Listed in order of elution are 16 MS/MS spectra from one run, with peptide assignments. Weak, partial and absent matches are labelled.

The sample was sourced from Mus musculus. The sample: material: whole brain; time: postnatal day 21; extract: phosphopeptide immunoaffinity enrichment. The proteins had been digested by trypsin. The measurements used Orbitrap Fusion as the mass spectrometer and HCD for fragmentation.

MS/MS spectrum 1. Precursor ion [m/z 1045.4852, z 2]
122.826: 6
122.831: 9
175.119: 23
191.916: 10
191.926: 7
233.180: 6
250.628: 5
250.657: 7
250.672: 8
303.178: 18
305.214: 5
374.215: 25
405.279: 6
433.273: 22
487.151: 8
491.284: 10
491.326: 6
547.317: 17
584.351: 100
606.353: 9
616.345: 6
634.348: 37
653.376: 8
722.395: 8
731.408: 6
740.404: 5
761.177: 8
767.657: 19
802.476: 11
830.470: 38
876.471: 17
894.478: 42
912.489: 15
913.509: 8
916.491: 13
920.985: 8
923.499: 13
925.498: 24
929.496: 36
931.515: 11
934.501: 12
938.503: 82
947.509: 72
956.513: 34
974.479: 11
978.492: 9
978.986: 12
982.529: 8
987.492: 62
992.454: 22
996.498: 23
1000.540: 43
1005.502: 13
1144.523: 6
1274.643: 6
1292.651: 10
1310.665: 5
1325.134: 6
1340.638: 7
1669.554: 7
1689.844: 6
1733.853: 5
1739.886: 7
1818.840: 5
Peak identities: 175.12 = y1 +R, 303.18 = y2 +Q, 374.22 = y3 +A, 584.35 = y5 +PL, 992.45 = y9, 433.27 = b1 +[TMTpro]-Q, 547.32 = b2 +N, 634.35 = b3 +S, 731.41 = b4 +P, 830.47 = b5 +V, 931.52 = b6 +T, 653.38 = y6-H3PO4, 740.40 = y7-H3PO4, 894.48 = y9-H3PO4, 913.51 = b6-H2O, 1000.54 = b7-H3PO4, 405.28 = a1, 606.35 = a3, 802.48 = a5, 996.50 = precursor-H3PO4 2+, 305.21 = intact tag
Assignment: [TMTpro]-QNSPVTS[Phospho]PGSS[Phospho]PLAQR
Reliability: 95%
Runners-up: none in contention
Precursor error: -0.4 ppm; Measured neutral mass: 2088.956 Da

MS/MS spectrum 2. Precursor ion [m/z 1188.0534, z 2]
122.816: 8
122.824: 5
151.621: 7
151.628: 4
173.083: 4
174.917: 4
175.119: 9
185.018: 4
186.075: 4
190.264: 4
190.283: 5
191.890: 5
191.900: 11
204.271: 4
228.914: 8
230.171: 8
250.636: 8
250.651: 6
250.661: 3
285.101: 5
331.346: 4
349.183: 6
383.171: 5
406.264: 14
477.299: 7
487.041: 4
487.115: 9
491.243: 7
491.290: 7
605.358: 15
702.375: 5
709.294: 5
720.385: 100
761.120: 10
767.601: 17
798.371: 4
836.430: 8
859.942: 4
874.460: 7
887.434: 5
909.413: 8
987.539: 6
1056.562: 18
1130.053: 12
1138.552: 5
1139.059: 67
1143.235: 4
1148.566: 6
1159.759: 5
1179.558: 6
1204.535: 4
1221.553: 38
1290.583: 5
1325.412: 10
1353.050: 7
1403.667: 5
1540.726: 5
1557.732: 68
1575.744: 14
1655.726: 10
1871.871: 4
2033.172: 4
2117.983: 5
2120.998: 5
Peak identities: 175.12 = y1 +R, 349.18 = y3 +SS, 709.29 = y6 +C[Carbamidomethyl]AE, 909.41 = y8 +SL, 1221.55 = y11 +PSQ, 406.26 = b1 +[TMTpro]-T, 477.30 = b2 +A, 605.36 = b3 +Q, 720.39 = b4 +D, 874.46 = b6 +PG, 987.54 = b7 +I, 1204.54 = y11-NH3, 1290.58 = y12-H3PO4, 1403.67 = y13-H3PO4, 1557.73 = y15-H3PO4, 1871.87 = y18-H3PO4, 702.38 = b4-H2O, 1056.56 = b8-H3PO4, 1139.06 = precursor-H3PO4 2+
Assignment: [TMTpro]-TAQDPGIS[Phospho]PSQSLC[Carbamidomethyl]AESSR
Reliability: 99%
Runners-up: none in contention
Precursor error: +5.3 ppm; Measured neutral mass: 2374.092 Da

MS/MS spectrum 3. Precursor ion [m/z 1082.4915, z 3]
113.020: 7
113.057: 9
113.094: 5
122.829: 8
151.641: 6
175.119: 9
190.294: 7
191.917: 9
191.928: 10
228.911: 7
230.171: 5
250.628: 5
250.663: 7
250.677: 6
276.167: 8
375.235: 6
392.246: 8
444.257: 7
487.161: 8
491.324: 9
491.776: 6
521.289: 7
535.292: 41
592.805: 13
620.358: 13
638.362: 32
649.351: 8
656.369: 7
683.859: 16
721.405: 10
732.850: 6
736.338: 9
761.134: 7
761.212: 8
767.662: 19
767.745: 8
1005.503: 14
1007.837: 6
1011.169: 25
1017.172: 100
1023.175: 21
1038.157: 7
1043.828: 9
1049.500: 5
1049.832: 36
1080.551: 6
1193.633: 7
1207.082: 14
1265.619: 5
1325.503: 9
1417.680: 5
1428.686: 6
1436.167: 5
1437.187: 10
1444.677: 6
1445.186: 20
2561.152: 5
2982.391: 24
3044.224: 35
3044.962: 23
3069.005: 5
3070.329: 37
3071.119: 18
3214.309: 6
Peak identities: 175.12 = y1 +R, 276.17 = y2 +T, 375.24 = y3 +V, 736.34 = y6 +PPS[Phospho], 392.25 = b1 +[TMTpro]-S, 521.29 = b2 +E, 620.36 = b3 +V, 721.41 = b4 +T, 1080.55 = b8, 1193.63 = b9 +L, 444.26 = y4-H3PO4, 638.36 = y6-H3PO4, 491.78 = y9-H3PO4 2+, 535.29 = y10-H3PO4 2+, 592.81 = y11-H3PO4 2+, 649.35 = y12-H3PO4 2+, 732.85 = y13-H3PO4 2+, 1049.83 = precursor-H3PO4 3+
Assignment: [TMTpro]-SEVTSQSGLSNSSDS[Phospho]LDSSTRPPS[Phospho]VTR
Reliability: 85%
Runners-up: none in contention
Precursor error: +2.1 ppm; Measured neutral mass: 3244.453 Da

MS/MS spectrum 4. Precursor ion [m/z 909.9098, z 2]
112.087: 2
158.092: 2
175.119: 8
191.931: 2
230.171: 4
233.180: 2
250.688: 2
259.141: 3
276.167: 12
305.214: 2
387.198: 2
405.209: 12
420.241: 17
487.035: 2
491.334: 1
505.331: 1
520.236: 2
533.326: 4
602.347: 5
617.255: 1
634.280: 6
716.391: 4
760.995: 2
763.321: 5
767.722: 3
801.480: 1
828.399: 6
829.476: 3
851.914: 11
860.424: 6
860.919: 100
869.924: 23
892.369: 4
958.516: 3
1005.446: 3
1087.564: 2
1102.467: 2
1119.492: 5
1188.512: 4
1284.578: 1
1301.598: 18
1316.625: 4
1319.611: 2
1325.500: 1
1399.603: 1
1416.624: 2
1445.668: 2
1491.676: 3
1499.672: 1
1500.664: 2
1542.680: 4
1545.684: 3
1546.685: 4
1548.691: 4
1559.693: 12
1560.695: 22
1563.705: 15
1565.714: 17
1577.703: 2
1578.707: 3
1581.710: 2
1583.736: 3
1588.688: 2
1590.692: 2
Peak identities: 175.12 = y1 +R, 276.17 = y2 +T, 405.21 = y3 +E, 520.24 = y4 +D, 634.28 = y5 +N, 763.32 = y6 +E, 892.37 = y7 +E, 1005.45 = y8 +L, 1119.49 = y9 +N, 420.24 = b1 +[TMTpro]-D, 533.33 = b2 +I, 158.09 = y1-NH3, 259.14 = y2-NH3, 387.20 = y3-H2O, 617.26 = y5-NH3, 1102.47 = y9-NH3, 1188.51 = y10-H3PO4, 1301.60 = y11-H3PO4, 602.35 = b3-H3PO4, 716.39 = b4-H3PO4, 829.48 = b5-H3PO4, 958.52 = b6-H3PO4, 1087.56 = b7-H3PO4, 1316.63 = b9-H3PO4, 1445.67 = b10-H3PO4, 505.33 = a2, 860.92 = precursor-H3PO4 2+, 112.09 = immonium R-NH3, 305.21 = intact tag
Assignment: [TMTpro]-DIS[Phospho]NLEENDETR
Reliability: 99%
Runners-up: none in contention
Precursor error: +2.5 ppm; Measured neutral mass: 1817.805 Da

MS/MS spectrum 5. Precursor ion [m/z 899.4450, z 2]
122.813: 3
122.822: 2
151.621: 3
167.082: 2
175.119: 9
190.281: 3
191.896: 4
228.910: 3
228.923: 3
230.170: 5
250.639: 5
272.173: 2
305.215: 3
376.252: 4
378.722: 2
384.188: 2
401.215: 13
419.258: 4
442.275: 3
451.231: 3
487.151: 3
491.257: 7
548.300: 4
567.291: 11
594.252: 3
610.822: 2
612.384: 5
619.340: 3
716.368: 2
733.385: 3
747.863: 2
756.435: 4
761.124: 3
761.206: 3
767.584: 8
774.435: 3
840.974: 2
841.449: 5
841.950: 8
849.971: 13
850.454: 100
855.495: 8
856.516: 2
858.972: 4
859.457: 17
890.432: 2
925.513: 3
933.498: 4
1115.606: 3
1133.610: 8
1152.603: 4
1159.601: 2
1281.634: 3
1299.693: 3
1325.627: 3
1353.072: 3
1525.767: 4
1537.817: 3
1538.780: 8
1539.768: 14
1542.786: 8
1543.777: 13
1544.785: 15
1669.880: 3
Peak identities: 175.12 = y1 +R, 401.22 = y3 +PE, 419.26 = b1 +[TMTpro]-N, 548.30 = b2 +E, 619.34 = b3 +A, 733.39 = b5 +GG, 933.50 = b7 +LS, 1133.61 = b9 +LS, 384.19 = y3-NH3, 567.29 = y5-H3PO4, 1152.60 = y12-H3PO4, 1281.63 = y13-H3PO4, 1115.61 = b9-H2O, 1299.69 = b11-H3PO4, 1525.77 = b13-H3PO4, 850.45 = precursor-H3PO4 2+, 890.43 = precursor-H2O 2+, 305.22 = intact tag
Assignment: [TMTpro]-NEAGGLSLSPS[Phospho]PER
Reliability: 95%
Runners-up: none in contention
Precursor error: +6.9 ppm; Measured neutral mass: 1796.875 Da

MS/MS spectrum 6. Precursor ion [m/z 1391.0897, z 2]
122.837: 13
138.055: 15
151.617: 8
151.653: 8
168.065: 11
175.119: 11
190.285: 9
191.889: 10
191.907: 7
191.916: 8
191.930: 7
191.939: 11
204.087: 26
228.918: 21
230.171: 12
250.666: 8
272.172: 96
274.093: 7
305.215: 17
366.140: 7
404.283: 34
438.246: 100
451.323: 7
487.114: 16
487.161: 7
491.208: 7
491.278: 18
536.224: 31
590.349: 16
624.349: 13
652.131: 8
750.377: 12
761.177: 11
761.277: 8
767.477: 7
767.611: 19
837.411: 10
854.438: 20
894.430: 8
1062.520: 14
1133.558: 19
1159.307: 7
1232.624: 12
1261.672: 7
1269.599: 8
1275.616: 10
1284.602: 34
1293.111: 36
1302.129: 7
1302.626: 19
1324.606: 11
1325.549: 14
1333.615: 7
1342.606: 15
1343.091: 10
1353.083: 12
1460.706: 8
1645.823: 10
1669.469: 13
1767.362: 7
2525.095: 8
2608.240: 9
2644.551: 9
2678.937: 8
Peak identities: 175.12 = y1 +R, 272.17 = y2 +P, 536.22 = y4 +PS[Phospho], 404.28 = b1 +[TMTpro]-V, 590.35 = b3 +GE, 750.38 = b4 +C[Carbamidomethyl], 837.41 = b5 +S, 894.43 = b6 +G, 1062.52 = b8 +PA, 1133.56 = b9 +A, 1232.62 = b10 +V, 1460.71 = b12 +NN, 438.25 = y4-H3PO4, 624.35 = y6-H3PO4, 854.44 = y8-H3PO4, 305.22 = intact tag
Assignment: [TMTpro]-VGEC[Carbamidomethyl]SGPAAVNNSS[Phospho]DTESVPS[Phospho]PR
Reliability: 55%
Runners-up: [TMTpro]-VGEC[Carbamidomethyl]SGPAAVNNS[Phospho]SDTESVPS[Phospho]PR (confidence 40%)
The fragments leave the site open.
Measured neutral mass: 2780.165 Da

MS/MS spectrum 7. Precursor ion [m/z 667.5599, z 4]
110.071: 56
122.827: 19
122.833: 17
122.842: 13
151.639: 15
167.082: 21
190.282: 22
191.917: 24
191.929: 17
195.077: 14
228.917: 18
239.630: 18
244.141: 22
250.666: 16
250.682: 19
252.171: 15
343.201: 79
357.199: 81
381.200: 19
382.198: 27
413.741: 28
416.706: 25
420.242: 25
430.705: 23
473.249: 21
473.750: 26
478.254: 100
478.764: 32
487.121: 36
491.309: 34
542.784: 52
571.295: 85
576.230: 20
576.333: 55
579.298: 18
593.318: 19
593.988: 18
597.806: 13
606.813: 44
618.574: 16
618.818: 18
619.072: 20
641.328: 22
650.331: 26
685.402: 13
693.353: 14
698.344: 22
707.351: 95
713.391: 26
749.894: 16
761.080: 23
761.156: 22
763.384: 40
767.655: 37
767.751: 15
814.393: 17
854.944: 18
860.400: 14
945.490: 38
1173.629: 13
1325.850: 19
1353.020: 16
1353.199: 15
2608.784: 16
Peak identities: 576.23 = y4, 420.24 = b1 +[TMTpro]-D, 576.33 = b3 +VG, 713.39 = b4 +H, 357.20 = b4 2+, 413.74 = b5 2+ +L, 542.78 = b7 2+ +EE, 571.30 = b8 2+ +G, 606.81 = b9 2+ +A, 650.33 = b10 2+ +S, 707.35 = b12 2+ +GG, 244.14 = y2-H3PO4, 381.20 = y3-H3PO4, 239.63 = y4-H3PO4 2+, 579.30 = y5-H3PO4, 763.38 = y7-H3PO4, 382.20 = y7-H3PO4 2+, 597.81 = b9-H2O 2+, 641.33 = b10-H2O 2+, 698.34 = b12-H2O 2+, 854.94 = b15-H3PO4 2+, 110.07 = immonium H
Assignment: [TMTpro]-DVGHLEEGASGGLLS[Phospho]PSTPHS[Phospho]R
Reliability: 98%
Runners-up: none in contention
Precursor error: +1.6 ppm; Measured neutral mass: 2666.210 Da

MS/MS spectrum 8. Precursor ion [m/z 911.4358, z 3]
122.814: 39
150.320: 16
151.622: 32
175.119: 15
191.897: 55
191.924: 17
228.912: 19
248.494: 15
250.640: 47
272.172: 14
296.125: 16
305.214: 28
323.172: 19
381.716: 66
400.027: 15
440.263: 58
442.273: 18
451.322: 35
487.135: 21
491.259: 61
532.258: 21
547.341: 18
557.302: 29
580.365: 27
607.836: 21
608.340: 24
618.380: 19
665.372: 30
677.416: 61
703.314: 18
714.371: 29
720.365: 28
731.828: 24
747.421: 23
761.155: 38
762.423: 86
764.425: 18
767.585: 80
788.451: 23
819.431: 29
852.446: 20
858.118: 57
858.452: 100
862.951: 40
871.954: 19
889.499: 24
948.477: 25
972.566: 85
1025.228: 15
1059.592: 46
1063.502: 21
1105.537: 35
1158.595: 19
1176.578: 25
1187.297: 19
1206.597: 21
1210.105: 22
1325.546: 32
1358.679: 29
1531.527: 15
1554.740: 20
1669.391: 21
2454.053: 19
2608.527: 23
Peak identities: 175.12 = y1 +R, 440.26 = y4 +PPA, 665.37 = y6 +PQ, 762.42 = y7 +P, 381.72 = y7 2+, 972.57 = y9 +PL, 1059.59 = y10 +S, 442.27 = b1 +[TMTpro]-H, 557.30 = b2 +D, 720.37 = b3 +Y, 819.43 = b4 +V, 948.48 = b5 +E, 1063.50 = b6 +D, 532.26 = b6 2+, 703.31 = b10-H3PO4 2+, 731.83 = b11-H3PO4 2+, 323.17 = int PPQ, 491.26 = int PQPPA, 305.21 = intact tag
Assignment: [TMTpro]-HDYVEDS[Phospho]SEGGLSPLPPQPPAR
Reliability: 55%
Runners-up: [TMTpro]-HDYVEDSS[Phospho]EGGLSPLPPQPPAR (confidence 45%)
The fragments leave the site open.
Measured neutral mass: 2731.286 Da

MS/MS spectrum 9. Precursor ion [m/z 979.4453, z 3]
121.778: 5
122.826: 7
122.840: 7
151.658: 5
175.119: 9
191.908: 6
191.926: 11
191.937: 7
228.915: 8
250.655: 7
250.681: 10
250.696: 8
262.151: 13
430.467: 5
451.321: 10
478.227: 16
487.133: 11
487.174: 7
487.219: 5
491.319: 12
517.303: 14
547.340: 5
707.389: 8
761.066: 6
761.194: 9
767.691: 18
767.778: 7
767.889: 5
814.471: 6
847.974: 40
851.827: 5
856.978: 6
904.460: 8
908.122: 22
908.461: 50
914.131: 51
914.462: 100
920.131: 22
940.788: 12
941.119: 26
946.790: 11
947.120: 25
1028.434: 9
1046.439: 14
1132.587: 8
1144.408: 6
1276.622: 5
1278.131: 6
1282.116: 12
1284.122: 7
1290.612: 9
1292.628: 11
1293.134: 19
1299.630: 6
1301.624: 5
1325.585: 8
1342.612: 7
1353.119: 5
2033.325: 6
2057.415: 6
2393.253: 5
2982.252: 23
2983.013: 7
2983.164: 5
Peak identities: 175.12 = y1 +R, 262.15 = y2 +S, 478.23 = y4 +SE, 1144.41 = y10, 547.34 = b2 +[TMTpro]-LE, 517.30 = b6 2+, 707.39 = b10 2+, 1046.44 = y10-H3PO4, 847.97 = b13-H3PO4 2+, 946.79 = precursor-H3PO4 3+, 947.12 = precursor-H3PO4 3+ M+1
Assignment: [TMTpro]-LETTQRPGPEVLS[Phospho]PASS[Phospho]EDSESR
Reliability: 50%
Runners-up: [TMTpro]-LETTQRPGPEVLS[Phospho]PAS[Phospho]SEDSESR (confidence 40%)
The fragments leave the site open.
Measured neutral mass: 2935.314 Da

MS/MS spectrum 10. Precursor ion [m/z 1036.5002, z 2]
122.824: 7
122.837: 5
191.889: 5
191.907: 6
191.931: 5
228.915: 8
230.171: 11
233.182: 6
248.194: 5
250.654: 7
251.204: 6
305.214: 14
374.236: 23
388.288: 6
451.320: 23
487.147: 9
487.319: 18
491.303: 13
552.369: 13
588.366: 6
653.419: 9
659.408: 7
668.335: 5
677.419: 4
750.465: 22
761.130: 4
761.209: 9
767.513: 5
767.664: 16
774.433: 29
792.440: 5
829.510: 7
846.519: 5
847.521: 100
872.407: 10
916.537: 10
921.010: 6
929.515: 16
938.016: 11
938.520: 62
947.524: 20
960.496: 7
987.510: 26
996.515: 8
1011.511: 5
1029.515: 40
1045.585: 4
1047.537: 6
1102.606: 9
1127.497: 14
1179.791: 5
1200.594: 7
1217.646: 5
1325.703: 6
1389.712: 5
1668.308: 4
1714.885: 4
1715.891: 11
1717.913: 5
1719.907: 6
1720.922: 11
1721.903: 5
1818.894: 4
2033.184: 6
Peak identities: 451.32 = y1 +K[TMTpro], 552.37 = y2 +T, 653.42 = y3 +T, 750.47 = y4 +P, 847.52 = y5 +P, 1200.59 = y8 +GES[Phospho], 872.41 = b5, 829.51 = y5-H2O, 916.54 = y6-H3PO4, 996.52 = y6-H2O, 1045.59 = y7-H3PO4, 1102.61 = y8-H3PO4, 1217.65 = y9-H3PO4, 1389.71 = y11-H3PO4, 487.32 = b2-H3PO4, 588.37 = b3-H3PO4, 668.34 = b3-H2O, 659.41 = b4-H3PO4, 774.43 = b5-H3PO4, 960.50 = b7-H3PO4, 1127.50 = b8-H3PO4, 987.51 = precursor-H3PO4 2+, 305.21 = intact tag
Assignment: [TMTpro]-S[Phospho]ITADGES[Phospho]PPTTK[TMTpro]
Reliability: 99%
Runners-up: none in contention
Precursor error: +4.1 ppm; Measured neutral mass: 2070.986 Da

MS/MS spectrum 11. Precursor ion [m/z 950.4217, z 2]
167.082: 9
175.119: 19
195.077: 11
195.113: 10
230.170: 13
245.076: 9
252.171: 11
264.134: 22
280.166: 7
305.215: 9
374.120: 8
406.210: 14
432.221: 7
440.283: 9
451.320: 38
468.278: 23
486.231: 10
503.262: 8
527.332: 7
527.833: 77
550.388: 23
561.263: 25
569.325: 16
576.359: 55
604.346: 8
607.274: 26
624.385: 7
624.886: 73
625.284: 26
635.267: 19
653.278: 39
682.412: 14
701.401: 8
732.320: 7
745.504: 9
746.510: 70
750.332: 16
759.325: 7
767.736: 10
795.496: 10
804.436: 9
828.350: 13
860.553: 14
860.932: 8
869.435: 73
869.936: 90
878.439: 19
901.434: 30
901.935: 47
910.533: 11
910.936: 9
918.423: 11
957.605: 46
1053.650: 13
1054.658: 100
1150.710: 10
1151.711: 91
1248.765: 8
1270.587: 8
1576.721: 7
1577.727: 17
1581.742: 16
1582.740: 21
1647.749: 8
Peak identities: 175.12 = y1 +R, 432.22 = y3 +QE, 561.26 = y4 +E, 468.28 = b1 +[TMTpro]-Y, 569.33 = b2 +T, 682.41 = b3 +I, 795.50 = b4 +L, 759.33 = y6-CH4SO, 440.28 = a1, 901.43 = precursor-H3PO4 2+, 918.42 = precursor-CH4SO 2+, 305.22 = intact tag, 901.94 = precursor-H3PO4 2+ M+1
Assignment: [TMTpro]-YTILDS[Phospho]M[Oxidation]DEQER
Reliability: 90%
Runners-up: none in contention
Precursor error: -0.3 ppm; Measured neutral mass: 1898.829 Da

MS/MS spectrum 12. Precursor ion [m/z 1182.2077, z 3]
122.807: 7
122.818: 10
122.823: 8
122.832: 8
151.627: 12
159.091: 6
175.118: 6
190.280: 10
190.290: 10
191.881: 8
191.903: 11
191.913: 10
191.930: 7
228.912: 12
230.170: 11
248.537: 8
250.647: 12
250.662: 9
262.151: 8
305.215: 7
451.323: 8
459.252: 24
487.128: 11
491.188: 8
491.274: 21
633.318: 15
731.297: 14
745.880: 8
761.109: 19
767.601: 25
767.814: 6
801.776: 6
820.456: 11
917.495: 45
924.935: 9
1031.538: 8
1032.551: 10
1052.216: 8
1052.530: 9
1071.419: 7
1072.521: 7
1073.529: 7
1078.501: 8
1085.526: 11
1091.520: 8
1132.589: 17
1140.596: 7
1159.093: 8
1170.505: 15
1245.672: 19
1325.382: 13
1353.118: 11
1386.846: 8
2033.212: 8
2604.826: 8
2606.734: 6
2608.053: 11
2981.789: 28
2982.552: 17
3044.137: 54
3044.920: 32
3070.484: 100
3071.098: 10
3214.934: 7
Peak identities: 175.12 = y1 +R, 262.15 = y2 +S, 820.46 = y7, 917.50 = y8 +P, 459.25 = y8 2+, 1031.54 = y9 +N, 1132.59 = y10 +T, 1245.67 = y11 +I, 731.30 = b4, 1071.42 = b7 +PQD, 1170.51 = b8 +V, 633.32 = b4-H3PO4, 1072.52 = b8-H3PO4, 305.22 = intact tag, 1032.55 = y9 M+1, 1073.53 = b8-H3PO4 M+1
Assignment: [TMTpro]-SGS[Phospho]DPQDVNEQEESEANVITNPPNPLHSR
Reliability: 45%
Runners-up: [TMTpro]-S[Phospho]GSDPQDVNEQEESEANVITNPPNPLHSR (confidence 40%)
The fragments leave the site open.
Measured neutral mass: 3543.601 Da

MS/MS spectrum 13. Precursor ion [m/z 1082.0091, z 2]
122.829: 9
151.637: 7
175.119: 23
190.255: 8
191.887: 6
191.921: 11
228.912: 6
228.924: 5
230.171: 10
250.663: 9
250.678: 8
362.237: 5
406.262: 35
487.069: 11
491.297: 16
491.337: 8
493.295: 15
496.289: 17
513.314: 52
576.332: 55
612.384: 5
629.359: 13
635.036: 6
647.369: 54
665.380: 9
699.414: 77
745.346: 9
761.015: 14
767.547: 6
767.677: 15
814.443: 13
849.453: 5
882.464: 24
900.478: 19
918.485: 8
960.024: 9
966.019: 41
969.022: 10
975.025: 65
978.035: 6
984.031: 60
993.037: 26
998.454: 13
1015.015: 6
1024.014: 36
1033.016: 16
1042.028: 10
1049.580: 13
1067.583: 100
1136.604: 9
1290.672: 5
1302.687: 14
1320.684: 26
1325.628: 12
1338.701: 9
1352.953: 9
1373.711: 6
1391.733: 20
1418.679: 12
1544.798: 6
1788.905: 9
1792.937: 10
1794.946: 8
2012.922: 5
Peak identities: 175.12 = y1 +R, 513.31 = y4 +PLQ, 612.38 = y5 +V, 699.41 = y6 +S, 814.44 = y7 +D, 1067.58 = y10 +PGV, 1418.68 = y13 +PSS[Phospho], 406.26 = b1 +[TMTpro]-T, 493.30 = b2 +S, 745.35 = b4 +T[Phospho]A, 496.29 = y4-NH3, 1049.58 = y10-H2O, 1136.60 = y11-H3PO4, 1320.68 = y13-H3PO4, 1391.73 = y14-H3PO4, 576.33 = b3-H3PO4, 647.37 = b4-H3PO4, 998.45 = b7-H3PO4, 1033.02 = precursor-H3PO4 2+
Assignment: [TMTpro]-TST[Phospho]APSS[Phospho]PGVDSVPLQR
Reliability: 95%
Runners-up: none in contention
Precursor error: +2.5 ppm; Measured neutral mass: 2162.004 Da

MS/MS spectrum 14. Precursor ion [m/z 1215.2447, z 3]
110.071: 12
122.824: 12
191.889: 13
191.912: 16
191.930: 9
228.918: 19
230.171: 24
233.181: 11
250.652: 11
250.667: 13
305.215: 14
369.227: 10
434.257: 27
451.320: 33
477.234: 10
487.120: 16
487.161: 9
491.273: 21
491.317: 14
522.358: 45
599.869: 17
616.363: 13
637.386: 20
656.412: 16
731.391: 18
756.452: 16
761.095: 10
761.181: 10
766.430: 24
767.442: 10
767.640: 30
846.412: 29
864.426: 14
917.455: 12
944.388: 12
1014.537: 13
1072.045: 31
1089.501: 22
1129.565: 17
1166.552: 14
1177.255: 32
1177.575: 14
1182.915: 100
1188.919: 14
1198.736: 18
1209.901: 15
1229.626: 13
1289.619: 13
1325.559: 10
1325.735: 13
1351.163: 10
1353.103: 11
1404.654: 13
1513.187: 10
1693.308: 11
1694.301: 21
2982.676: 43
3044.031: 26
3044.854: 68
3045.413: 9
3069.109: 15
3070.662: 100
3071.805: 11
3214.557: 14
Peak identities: 451.32 = y1 +K[TMTpro], 522.36 = y2 +A, 637.39 = y3 +D, 766.43 = y4 +E, 1198.74 = y5 +K[TMTpro], 599.87 = y5 2+, 656.41 = y6 2+ +I, 756.45 = y8 2+ +AE, 1014.54 = y12 2+, 1072.05 = y13 2+ +D, 434.26 = b1 +[TMTpro]-E, 944.39 = b5, 616.36 = b3-H3PO4, 731.39 = b4-H3PO4, 846.41 = b5-H3PO4, 917.46 = b6-H3PO4, 1089.50 = b8-H3PO4, 1289.62 = b10-H3PO4, 305.22 = intact tag
Assignment: [TMTpro]-ELS[Phospho]DDAGDVTNDEEEEAEIK[TMTpro]EDAK[TMTpro]
Reliability: 99%
Runners-up: none in contention
Precursor error: -0.2 ppm; Measured neutral mass: 3642.712 Da

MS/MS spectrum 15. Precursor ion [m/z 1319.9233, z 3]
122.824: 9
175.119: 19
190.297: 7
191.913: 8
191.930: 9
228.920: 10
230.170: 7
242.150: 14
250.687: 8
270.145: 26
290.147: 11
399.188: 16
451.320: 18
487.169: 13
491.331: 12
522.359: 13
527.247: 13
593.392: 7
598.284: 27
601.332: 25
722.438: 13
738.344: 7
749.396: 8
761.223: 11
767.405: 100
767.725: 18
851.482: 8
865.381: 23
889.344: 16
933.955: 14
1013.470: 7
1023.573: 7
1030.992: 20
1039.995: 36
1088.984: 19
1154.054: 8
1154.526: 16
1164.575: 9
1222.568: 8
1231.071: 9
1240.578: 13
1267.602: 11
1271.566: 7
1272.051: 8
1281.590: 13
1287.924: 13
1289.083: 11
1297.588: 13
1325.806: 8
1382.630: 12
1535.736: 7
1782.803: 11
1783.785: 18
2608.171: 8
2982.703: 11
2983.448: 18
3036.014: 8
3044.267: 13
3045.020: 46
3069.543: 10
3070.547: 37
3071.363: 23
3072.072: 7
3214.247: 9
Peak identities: 451.32 = y1 +K[TMTpro], 522.36 = y2 +A, 593.39 = y3 +A, 722.44 = y4 +E, 851.48 = y5 +E, 1023.57 = y7 +TA, 1088.98 = y17 2+, 270.15 = b3 +[Acetyl]-AGV, 399.19 = b4 +E, 527.25 = b5 +Q, 598.28 = b6 +A, 1154.53 = b12, 1267.60 = b13 +L, 933.96 = y15-H3PO4 2+, 1040.00 = y17-H3PO4 2+, 1154.05 = y19-H3PO4 2+, 738.34 = b8-H2O, 242.15 = a3
Assignment: [Acetyl]-AGVEQAASFGGHLNGDLDPDDREEGTSS[Phospho]TAEEAAK[TMTpro]
Reliability: 40%
Runners-up: [Acetyl]-AGVEQAASFGGHLNGDLDPDDREEGTS[Phospho]STAEEAAK[TMTpro] (confidence 30%); [Acetyl]-AGVEQAASFGGHLNGDLDPDDREEGT[Phospho]SSTAEEAAK[TMTpro] (confidence 15%)
The fragments leave the site open.
Measured neutral mass: 3956.748 Da

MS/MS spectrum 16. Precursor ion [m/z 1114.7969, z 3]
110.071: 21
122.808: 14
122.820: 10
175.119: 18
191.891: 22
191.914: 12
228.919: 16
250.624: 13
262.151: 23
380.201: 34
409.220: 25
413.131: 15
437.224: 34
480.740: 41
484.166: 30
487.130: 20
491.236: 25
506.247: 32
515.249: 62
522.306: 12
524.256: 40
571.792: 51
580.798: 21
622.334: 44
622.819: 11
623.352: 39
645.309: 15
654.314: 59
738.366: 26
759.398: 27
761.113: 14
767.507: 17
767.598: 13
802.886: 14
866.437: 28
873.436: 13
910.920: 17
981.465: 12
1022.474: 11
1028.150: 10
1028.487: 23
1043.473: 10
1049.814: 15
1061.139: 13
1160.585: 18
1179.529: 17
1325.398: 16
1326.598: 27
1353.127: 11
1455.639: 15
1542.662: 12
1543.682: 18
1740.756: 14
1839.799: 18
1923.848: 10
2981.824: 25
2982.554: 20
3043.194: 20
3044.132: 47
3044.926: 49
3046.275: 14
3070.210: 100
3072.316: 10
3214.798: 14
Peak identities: 175.12 = y1 +R, 262.15 = y2 +S, 409.22 = y3 +F, 522.31 = y4 +L, 623.35 = y5 +T, 866.44 = y7 +QD, 981.47 = y8 +D, 491.24 = y8 2+, 622.33 = b3 +[TMTpro]-STE, 759.40 = b4 +H, 380.20 = b4 2+, 873.44 = b5 +N, 437.22 = b5 2+, 480.74 = b6 2+ +S, 524.26 = b7 2+ +S, 1160.59 = b8 +L, 580.80 = b8 2+, 654.31 = b9 2+ +M[Oxidation], 1179.53 = y10-H3PO4, 1326.60 = y11-H3PO4, 1455.64 = y12-H3PO4, 1542.66 = y13-H3PO4, 515.25 = b7-H2O 2+, 571.79 = b8-H2O 2+, 645.31 = b9-H2O 2+, 802.89 = b12-H3PO4 2+, 910.92 = b14-H3PO4 2+, 110.07 = immonium H
Assignment: [TMTpro]-STEHNSSLM[Oxidation]VS[Phospho]ESEFES[Phospho]DQDTLFSR
Reliability: 95%
Runners-up: none in contention
Precursor error: +1.3 ppm; Measured neutral mass: 3341.369 Da